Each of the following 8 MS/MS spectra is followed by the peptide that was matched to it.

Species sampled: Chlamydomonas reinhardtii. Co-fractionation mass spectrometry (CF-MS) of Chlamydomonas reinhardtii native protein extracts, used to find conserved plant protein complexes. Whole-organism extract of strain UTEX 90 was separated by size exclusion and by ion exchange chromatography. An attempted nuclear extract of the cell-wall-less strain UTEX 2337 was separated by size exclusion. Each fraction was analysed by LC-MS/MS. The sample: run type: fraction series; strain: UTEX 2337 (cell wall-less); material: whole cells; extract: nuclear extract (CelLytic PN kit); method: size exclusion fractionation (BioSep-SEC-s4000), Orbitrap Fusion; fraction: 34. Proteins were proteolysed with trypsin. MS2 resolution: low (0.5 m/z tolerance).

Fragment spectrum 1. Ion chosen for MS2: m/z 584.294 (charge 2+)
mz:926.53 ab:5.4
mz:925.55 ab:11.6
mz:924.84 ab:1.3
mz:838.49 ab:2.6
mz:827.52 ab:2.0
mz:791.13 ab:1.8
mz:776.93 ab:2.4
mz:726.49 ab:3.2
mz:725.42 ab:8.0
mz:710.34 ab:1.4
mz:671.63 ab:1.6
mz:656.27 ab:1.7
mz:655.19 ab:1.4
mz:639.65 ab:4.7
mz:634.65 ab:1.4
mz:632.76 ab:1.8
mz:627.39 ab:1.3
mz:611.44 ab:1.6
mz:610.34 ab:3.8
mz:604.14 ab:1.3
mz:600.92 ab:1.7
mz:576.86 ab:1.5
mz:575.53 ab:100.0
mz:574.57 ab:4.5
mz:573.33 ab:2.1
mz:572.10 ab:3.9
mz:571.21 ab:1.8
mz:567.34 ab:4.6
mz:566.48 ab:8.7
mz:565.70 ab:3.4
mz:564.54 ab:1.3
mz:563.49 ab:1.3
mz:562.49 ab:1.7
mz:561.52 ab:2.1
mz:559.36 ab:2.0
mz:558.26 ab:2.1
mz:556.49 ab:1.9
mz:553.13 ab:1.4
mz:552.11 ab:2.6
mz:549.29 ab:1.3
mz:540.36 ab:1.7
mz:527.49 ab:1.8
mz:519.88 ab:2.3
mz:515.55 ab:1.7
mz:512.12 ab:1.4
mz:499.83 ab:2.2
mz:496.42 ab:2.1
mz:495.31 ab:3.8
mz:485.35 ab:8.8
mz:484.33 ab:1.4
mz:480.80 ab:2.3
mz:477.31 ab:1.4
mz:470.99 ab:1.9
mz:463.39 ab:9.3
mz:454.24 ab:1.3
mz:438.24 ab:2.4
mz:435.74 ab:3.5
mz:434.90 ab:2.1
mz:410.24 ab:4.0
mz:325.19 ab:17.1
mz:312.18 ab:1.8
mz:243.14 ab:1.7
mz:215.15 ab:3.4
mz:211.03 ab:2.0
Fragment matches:
y4	495.31
y5	610.34
y6	725.42
y7	838.49
y8	925.55
y8++	463.39
y9++	519.88
b5	558.26
a2	215.15
p-H2O++	575.53
y5 isotope	611.44
y6 isotope	726.49
y8 isotope	926.53
Peptide: EISLDDYKGK
ID confidence: secure
Other contenders: -

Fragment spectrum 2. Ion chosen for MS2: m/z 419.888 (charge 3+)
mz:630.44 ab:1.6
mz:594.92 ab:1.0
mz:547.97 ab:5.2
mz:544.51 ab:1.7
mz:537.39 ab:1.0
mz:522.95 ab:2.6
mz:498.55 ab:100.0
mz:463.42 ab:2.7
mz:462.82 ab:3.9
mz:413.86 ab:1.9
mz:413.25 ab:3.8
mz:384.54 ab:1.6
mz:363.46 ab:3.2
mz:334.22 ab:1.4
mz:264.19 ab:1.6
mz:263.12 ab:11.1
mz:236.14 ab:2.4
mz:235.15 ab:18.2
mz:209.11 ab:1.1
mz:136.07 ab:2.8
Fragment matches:
y8++	413.25
y9++	462.82
y10++	498.55
b2	263.12
a2	235.15
Peptide: YVAVGGEGHQLK
ID confidence: probable
Other contenders: -

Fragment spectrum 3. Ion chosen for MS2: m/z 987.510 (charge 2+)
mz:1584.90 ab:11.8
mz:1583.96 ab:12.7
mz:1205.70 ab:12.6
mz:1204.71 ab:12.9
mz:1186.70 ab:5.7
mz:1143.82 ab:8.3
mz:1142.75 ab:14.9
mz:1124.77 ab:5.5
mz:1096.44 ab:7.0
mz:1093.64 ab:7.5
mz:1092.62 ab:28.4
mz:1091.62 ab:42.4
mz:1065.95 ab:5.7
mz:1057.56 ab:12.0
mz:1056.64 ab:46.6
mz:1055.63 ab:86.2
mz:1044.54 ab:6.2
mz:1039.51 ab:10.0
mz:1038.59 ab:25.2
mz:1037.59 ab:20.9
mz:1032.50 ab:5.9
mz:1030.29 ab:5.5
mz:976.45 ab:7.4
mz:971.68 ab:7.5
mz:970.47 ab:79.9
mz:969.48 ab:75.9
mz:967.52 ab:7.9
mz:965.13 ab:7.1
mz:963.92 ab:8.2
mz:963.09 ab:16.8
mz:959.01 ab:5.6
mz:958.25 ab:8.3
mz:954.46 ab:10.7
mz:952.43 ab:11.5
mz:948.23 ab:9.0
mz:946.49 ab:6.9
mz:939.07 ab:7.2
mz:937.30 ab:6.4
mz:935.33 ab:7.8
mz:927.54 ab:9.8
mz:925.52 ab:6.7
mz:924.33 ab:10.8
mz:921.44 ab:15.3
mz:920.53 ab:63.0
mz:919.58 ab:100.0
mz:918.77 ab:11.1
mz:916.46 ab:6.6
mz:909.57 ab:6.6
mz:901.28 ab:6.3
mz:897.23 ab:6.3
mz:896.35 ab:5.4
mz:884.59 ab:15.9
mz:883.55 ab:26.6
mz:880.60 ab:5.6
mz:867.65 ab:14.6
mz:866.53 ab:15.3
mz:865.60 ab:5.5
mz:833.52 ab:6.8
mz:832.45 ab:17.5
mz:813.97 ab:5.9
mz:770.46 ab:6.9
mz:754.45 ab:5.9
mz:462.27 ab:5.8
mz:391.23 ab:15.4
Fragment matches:
y3	391.23
y4	462.27
y7	832.45
y8	919.58
y10	1091.62
y11	1204.71
b7	770.46
b8	883.55
b10	1055.63
b11	1142.75
b15	1583.96
y11-H2O	1186.70
b8-H2O	865.60
b8-NH3	866.53
b9-NH3	967.52
b10-H2O	1037.59
b10-NH3	1038.59
b11-H2O	1124.77
y7 isotope	833.52
b8 isotope	884.59
y8 isotope	920.53
b10-NH3 isotope	1039.51
b10 isotope	1056.64
y10 isotope	1092.62
b11 isotope	1143.82
b15 isotope	1584.90
Peptide: LTNVQDVITASLEQAPQF
ID confidence: probable
Other contenders: -

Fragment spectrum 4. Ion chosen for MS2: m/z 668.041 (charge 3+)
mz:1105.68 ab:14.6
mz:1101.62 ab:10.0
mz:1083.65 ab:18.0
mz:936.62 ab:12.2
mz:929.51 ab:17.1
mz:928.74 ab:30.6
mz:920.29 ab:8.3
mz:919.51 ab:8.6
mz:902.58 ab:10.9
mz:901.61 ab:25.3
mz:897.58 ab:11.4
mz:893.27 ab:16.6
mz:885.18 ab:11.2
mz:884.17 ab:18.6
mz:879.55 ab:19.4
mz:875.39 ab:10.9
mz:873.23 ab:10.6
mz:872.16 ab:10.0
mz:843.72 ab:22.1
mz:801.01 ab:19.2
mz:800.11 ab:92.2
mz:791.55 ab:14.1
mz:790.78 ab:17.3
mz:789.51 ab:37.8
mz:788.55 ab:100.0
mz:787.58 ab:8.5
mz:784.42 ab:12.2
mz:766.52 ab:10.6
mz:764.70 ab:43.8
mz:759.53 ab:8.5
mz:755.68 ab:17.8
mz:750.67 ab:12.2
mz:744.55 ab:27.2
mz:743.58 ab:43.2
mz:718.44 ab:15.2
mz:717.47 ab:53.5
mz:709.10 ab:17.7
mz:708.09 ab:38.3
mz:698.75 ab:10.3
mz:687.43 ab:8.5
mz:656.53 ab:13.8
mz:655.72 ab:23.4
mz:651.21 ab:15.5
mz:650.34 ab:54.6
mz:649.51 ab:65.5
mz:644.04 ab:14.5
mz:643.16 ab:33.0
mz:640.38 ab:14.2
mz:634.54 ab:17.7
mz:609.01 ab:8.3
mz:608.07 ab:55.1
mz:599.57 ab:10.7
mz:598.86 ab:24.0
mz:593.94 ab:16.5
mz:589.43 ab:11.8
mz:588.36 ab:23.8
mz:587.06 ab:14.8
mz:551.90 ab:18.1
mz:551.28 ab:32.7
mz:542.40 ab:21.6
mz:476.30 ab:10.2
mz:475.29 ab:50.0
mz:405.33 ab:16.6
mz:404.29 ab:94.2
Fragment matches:
y4	404.29
y5	475.29
y6	588.36
y7	717.47
y8	788.55
y9	901.61
y11	1105.68
y17++	873.23
b7	784.42
b8	897.58
b10	1101.62
b10++	551.28
b11++	608.07
b12++	643.16
b13++	708.09
b14++	764.70
b15++	800.11
b16++	843.72
b17++	893.27
b18++	928.74
b8-H2O	879.55
b10-H2O	1083.65
b12-H2O++	634.54
b17-H2O++	884.17
y4 isotope	405.33
y5 isotope	476.30
y6 isotope	589.43
y7 isotope	718.44
y8 isotope	789.51
y9 isotope	902.58
Peptide: EQGKEVLLGFIAELASVAK
ID confidence: secure
Other contenders: -

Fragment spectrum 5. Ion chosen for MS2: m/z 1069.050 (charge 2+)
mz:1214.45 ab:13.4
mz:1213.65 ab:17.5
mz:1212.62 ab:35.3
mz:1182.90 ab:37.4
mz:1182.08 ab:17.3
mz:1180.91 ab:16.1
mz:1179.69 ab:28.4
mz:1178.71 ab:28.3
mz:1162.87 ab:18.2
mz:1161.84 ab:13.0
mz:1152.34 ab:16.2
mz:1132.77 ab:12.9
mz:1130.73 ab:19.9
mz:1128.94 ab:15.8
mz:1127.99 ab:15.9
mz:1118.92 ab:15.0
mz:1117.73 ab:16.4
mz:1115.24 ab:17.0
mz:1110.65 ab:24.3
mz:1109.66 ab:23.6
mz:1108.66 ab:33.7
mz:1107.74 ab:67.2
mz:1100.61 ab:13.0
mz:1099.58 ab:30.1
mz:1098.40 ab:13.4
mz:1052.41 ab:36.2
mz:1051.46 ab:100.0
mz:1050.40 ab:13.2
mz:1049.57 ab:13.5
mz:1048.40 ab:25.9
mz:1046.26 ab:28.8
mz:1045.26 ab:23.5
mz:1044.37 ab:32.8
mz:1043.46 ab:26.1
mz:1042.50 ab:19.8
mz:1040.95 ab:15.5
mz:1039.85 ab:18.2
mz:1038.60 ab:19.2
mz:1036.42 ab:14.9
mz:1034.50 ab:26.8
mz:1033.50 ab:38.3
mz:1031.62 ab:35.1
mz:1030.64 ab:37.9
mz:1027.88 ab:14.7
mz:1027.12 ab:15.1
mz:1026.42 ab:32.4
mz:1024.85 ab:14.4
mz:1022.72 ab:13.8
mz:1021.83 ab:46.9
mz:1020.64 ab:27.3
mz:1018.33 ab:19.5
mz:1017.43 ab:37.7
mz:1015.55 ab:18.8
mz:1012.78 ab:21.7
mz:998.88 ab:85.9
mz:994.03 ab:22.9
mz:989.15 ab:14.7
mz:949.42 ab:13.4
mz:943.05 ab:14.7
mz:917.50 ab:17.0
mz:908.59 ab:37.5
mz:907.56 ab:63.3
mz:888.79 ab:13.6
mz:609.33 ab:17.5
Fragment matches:
y5	609.33
y8	907.56
y9	1020.64
y10	1107.74
y11	1178.71
b9	1030.64
b10-H2O	1099.58
y8 isotope	908.59
b10-H2O isotope	1100.61
y10 isotope	1108.66
Peptide: ITEIMEELASINALYVEAK
ID confidence: probable
Other contenders: -

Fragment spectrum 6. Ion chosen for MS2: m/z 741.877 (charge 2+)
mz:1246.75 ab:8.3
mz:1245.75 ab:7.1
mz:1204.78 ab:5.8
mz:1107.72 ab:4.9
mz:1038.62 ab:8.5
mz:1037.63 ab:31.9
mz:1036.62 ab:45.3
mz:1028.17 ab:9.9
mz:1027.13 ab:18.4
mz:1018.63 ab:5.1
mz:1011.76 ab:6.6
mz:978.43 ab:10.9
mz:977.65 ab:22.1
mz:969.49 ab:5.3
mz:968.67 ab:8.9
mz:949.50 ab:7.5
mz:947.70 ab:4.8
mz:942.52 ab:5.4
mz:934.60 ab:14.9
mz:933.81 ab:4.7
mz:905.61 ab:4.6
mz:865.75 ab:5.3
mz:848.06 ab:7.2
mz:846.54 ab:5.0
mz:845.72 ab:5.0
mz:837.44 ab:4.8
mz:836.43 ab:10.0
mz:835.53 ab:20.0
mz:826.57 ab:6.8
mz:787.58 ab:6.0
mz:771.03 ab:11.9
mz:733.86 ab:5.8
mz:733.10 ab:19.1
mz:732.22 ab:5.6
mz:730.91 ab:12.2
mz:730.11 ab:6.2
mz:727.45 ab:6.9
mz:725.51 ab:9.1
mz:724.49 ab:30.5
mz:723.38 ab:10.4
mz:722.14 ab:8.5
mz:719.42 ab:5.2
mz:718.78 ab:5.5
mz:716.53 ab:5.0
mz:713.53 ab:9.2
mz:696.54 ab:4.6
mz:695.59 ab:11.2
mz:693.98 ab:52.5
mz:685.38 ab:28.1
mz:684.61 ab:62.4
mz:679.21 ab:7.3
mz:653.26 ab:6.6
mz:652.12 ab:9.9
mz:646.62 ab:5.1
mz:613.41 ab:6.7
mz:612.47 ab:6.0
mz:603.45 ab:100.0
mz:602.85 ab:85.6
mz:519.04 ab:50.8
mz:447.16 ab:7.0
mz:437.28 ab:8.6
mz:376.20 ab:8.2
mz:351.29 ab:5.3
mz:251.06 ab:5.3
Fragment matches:
y6	612.47
y7	727.45
y8	826.57
y10	1036.62
y10++	519.04
y11	1107.72
y12	1204.78
y12++	602.85
y13++	684.61
b3	376.20
b4	447.16
y10-H2O	1018.63
a2	251.06
p-H2O++	733.10
y10 isotope	1037.63
Peptide: DYPAPIVDHAVASK
ID confidence: secure
Other contenders: -

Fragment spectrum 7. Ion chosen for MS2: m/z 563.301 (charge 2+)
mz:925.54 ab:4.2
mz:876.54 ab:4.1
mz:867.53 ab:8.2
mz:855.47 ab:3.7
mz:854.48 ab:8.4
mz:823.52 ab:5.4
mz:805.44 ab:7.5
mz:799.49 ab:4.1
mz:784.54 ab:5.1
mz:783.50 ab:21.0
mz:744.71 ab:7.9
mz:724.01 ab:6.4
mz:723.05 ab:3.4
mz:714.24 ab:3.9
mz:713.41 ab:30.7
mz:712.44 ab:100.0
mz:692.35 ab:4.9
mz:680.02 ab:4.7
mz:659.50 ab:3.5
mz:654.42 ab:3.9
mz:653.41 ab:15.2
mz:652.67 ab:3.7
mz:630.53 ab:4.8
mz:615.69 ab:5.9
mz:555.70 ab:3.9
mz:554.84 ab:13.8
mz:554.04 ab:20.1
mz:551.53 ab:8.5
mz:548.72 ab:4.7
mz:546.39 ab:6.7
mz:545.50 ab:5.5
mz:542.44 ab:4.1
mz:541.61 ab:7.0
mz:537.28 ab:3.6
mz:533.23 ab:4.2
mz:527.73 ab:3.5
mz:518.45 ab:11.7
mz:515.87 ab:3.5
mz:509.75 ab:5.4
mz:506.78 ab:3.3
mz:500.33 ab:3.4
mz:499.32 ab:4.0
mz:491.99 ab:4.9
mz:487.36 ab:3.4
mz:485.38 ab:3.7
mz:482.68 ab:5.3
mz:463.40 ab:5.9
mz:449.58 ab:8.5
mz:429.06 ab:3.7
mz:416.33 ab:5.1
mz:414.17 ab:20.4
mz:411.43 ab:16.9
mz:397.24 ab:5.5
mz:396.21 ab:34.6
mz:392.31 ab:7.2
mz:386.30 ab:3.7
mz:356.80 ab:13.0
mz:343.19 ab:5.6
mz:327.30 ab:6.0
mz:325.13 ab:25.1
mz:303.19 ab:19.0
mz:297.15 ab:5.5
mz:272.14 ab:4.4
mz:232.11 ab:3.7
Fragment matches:
y2	232.11
y3	303.19
y4	416.33
y5	487.36
y7	712.44
y7++	356.80
y8	783.50
y9	854.48
y10	925.54
b3	272.14
b4	343.19
b5	414.17
b9	823.52
b4-H2O	325.13
b5-H2O	396.21
b8-H2O	692.35
b9-H2O	805.44
b10-H2O	876.54
a5	386.30
y7 isotope	713.41
y8 isotope	784.54
y9 isotope	855.47
Peptide: EAAAAPQAIAGR
ID confidence: secure
Other contenders: -

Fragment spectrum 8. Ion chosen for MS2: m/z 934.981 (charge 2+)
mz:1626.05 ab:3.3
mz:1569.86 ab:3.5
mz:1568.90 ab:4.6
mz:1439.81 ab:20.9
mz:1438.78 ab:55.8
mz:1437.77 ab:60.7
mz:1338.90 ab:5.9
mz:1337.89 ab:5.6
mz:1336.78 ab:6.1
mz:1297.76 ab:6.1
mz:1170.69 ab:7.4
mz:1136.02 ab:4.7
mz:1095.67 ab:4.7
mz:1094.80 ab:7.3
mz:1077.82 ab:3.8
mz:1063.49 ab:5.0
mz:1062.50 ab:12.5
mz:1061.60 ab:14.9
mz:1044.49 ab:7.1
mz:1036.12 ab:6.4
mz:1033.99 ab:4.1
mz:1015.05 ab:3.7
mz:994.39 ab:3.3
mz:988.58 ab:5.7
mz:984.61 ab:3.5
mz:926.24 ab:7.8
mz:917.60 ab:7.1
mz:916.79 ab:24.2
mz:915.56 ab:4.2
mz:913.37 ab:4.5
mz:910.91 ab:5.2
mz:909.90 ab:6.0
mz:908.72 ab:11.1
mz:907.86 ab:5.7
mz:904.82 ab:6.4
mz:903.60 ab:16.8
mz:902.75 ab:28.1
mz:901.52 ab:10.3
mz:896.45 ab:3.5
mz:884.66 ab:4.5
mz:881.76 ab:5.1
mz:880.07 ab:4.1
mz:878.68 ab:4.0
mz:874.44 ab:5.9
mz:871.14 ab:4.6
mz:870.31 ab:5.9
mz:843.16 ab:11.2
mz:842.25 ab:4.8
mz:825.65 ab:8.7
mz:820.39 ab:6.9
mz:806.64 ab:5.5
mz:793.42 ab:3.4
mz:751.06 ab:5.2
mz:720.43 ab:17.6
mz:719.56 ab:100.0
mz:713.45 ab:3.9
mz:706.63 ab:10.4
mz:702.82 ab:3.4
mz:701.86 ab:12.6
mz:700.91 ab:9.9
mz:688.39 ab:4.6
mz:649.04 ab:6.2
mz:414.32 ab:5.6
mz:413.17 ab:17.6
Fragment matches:
y9	825.65
y9++	413.17
y11	1094.80
y13++	649.04
y14++	706.63
y17++	843.16
b10	1044.49
b13	1297.76
b16	1568.90
b17	1626.05
y11-NH3	1077.82
b9-H2O	913.37
b15-H2O	1437.77
b15-H2O++	719.56
a12	1170.69
p-H2O++	926.24
y11 isotope	1095.67
b15-H2O isotope	1438.78
b16 isotope	1569.86
Peptide: ALTGDDSDRLPGVTGIGPK
ID confidence: probable
Other contenders: -